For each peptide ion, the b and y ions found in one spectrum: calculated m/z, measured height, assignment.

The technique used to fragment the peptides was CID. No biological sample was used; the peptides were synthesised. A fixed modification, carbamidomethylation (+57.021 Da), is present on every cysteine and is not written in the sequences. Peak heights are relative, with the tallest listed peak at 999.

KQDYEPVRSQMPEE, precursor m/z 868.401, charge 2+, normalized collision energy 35
257.161; 19 = b2
277.103; 13 = y2
372.188; 127 = b3
374.156; 460 = y3
430.711; 1 = b7(2+)
505.196; 77 = y4
508.762; 5 = b8(2+)
535.251; 32 = b4
552.278; 6 = b9(2+)
601.280; 21 = y10(2+)
616.307; 31 = b10(2+)
633.255; 11 = y5
664.294; 220 = b5
681.827; 226 = b11(2+)
682.811; 23 = y11(2+)
720.287; 22 = y6
730.354; 56 = b12(2+)
740.325; 1 = y12(2+)
761.346; 21 = b6
794.875; 577 = b13(2+)
804.354; 188 = y13(2+)
860.415; 95 = b7
876.388; 102 = y7
975.456; 24 = y8
1016.516; 109 = b8
1072.509; 999 = y9
1103.548; 48 = b9
1201.552; 172 = y10
1231.607; 147 = b10
1362.647; 806 = b11
1364.615; 383 = y11
1459.700; 4 = b12
1479.642; 207 = y12
1588.742; 1 = b13
1607.701; 49 = y13

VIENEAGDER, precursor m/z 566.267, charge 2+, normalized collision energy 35
175.119; 46 = y1
213.160; 210 = b2
274.127; 3 = y5(2+)
304.162; 324 = y2
342.202; 79 = b3
419.188; 161 = y3
456.245; 53 = b4
460.191; 133 = y8(2+)
476.210; 493 = y4
516.733; 111 = y9(2+)
547.247; 555 = y5
585.288; 227 = b5
656.325; 157 = b6
676.290; 138 = y6
713.346; 33 = b7
790.333; 432 = y7
828.373; 172 = b8
919.375; 999 = y8
957.416; 67 = b9
1032.459; 25 = y9

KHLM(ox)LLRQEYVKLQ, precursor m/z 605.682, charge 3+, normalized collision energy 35
244.166; 25 = y4(2+)
260.160; 83 = y2
266.161; 43 = b2
379.245; 28 = b3
388.255; 79 = y3
390.219; 26 = y6(2+)
454.248; 36 = y7(2+)
454.779; 36 = b7(2+)
487.324; 126 = y4
518.808; 81 = b8(2+)
526.281; 45 = b4
532.298; 161 = y8(2+)
583.329; 145 = b9(2+)
588.840; 193 = y9(2+)
639.365; 46 = b5
645.382; 117 = y10(2+)
650.387; 228 = y5
664.861; 85 = b10(2+)
714.395; 470 = b11(2+)
718.900; 186 = y11(2+)
752.449; 78 = b6
775.442; 319 = y12(2+)
778.443; 231 = b12(2+)
779.430; 263 = y6
834.985; 830 = b13(2+)
843.972; 999 = y13(2+)
907.488; 30 = y7
908.550; 30 = b7
1036.608; 6 = b8
1063.589; 75 = y8
1165.651; 8 = b9
1176.674; 8 = y9
1289.758; 6 = y10
1328.714; 5 = b10
1427.783; 11 = b11
1549.877; 1 = y12

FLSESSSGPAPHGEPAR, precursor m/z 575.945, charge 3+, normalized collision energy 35
175.119; 1 = y1
246.156; 1 = y2
261.160; 81 = b2
265.140; 1 = y5(2+)
333.670; 2 = y6(2+)
343.209; 8 = y3
348.192; 15 = b3
382.196; 17 = y7(2+)
417.714; 4 = y8(2+)
466.241; 39 = y9(2+)
472.251; 2 = y4
477.234; 32 = b4
494.752; 94 = y10(2+)
529.273; 13 = y5
538.268; 82 = y11(2+)
564.266; 87 = b5
581.784; 16 = y12(2+)
599.280; 1 = b12(2+)
625.300; 111 = y13(2+)
627.791; 1 = b13(2+)
651.298; 6 = b6
666.332; 3 = y6
689.821; 84 = y14(2+)
692.312; 3 = b14(2+)
733.337; 999 = y15(2+)
738.330; 11 = b7
763.385; 14 = y7
776.357; 1 = b16(2+)
789.879; 22 = y16(2+)
795.352; 8 = b8
834.422; 1 = y8
892.405; 1 = b9
931.474; 2 = y9
963.442; 1 = b10
988.496; 1 = y10
1075.528; 1 = y11
1249.592; 1 = y13

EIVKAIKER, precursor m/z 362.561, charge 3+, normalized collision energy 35
152.584; 8 = y2(2+)
175.119; 136 = y1
243.134; 88 = b2
273.174; 4 = y4(2+)
304.162; 134 = y2
308.692; 56 = y5(2+)
372.740; 148 = y6(2+)
391.760; 115 = b7(2+)
422.274; 999 = y7(2+)
432.257; 103 = y3
456.282; 223 = b8(2+)
470.297; 6 = b4
478.816; 76 = y8(2+)
545.341; 6 = y4
616.378; 18 = y5
654.419; 9 = b6
744.473; 5 = y6

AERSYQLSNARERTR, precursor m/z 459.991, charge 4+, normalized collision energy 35
175.119; 66 = y1
179.098; 4 = b3(2+)
201.087; 52 = b2
216.638; 83 = y3(2+)
222.614; 5 = b4(2+)
239.809; 2 = y5(3+)
263.488; 18 = y6(3+)
276.167; 48 = y2
281.159; 108 = y4(2+)
301.502; 19 = y7(3+)
304.145; 110 = b5(2+)
330.513; 135 = y8(3+)
357.188; 83 = b3
359.209; 29 = y5(2+)
368.207; 365 = y9(3+)
394.728; 69 = y6(2+)
424.717; 55 = b7(2+)
426.218; 29 = b11(3+)
432.268; 48 = y3
444.220; 181 = b4
451.749; 191 = y7(2+)
468.233; 49 = b8(2+)
469.232; 41 = b12(3+)
494.259; 135 = y12(3+)
546.292; 211 = y13(3+)
554.948; 410 = b14(3+)
561.310; 303 = y4
607.283; 999 = b5
615.837; 212 = y10(2+)
638.823; 7 = b11(2+)
697.368; 27 = y11(2+)
703.345; 65 = b12(2+)
717.411; 9 = y5
735.342; 343 = b6
740.884; 32 = y12(2+)
781.395; 7 = b13(2+)
788.449; 8 = y6
848.426; 35 = b7
883.456; 1 = y14(2+)
902.492; 3 = y7
935.458; 5 = b8
1049.501; 4 = b9
1120.538; 1 = b10

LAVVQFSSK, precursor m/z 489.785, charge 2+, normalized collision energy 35
147.113; 5 = y1
185.128; 338 = b2
234.145; 46 = y2
234.626; 46 = y4(2+)
284.197; 229 = b3
298.656; 4 = y5(2+)
321.177; 76 = y3
348.190; 3 = y6(2+)
383.265; 113 = b4
397.724; 276 = y7(2+)
433.243; 11 = y8(2+)
468.245; 160 = y4
511.324; 65 = b5
596.304; 423 = y5
658.392; 45 = b6
695.372; 690 = y6
745.424; 45 = b7
794.441; 999 = y7
832.456; 15 = b8
865.478; 93 = y8

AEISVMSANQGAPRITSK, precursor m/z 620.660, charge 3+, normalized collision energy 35
201.087; 60 = b2
234.145; 2 = y2
314.171; 48 = b3
335.193; 4 = y3
351.219; 29 = y6(2+)
386.737; 56 = y7(2+)
401.203; 34 = b4
415.248; 22 = y8(2+)
448.277; 4 = y4
479.277; 19 = y9(2+)
500.271; 105 = b5
536.299; 109 = y10(2+)
571.817; 116 = y11(2+)
604.378; 13 = y5
615.333; 71 = y12(2+)
631.312; 20 = b6
680.854; 999 = y13(2+)
701.430; 29 = y6
706.851; 3 = b14(2+)
718.344; 23 = b7
730.388; 259 = y14(2+)
763.393; 4 = b15(2+)
772.468; 14 = y7
773.904; 714 = y15(2+)
789.381; 14 = b8
813.917; 7 = b16(2+)
829.489; 18 = y8
830.446; 664 = y16(2+)
857.433; 10 = b17(2+)
903.424; 1 = b9
957.548; 4 = y9
1031.483; 5 = b10
1071.591; 2 = y10
1088.504; 12 = b11
1142.628; 2 = y11
1159.541; 7 = b12
1229.660; 1 = y12